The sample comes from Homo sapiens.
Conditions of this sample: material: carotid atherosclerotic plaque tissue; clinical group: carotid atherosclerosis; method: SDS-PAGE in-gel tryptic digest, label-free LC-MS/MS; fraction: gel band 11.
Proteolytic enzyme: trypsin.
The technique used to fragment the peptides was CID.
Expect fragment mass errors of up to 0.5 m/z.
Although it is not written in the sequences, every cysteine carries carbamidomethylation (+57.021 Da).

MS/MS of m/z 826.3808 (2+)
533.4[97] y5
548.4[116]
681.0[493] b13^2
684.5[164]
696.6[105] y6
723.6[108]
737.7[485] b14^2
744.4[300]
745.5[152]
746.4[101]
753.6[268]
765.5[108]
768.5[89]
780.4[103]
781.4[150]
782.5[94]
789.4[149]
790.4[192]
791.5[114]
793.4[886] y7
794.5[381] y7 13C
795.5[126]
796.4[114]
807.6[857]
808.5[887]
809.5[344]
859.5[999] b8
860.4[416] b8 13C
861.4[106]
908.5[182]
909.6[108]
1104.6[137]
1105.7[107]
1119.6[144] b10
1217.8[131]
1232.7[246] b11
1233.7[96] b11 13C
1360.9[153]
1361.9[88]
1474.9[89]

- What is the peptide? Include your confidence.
  GRADDCALPYLGAIC (firm)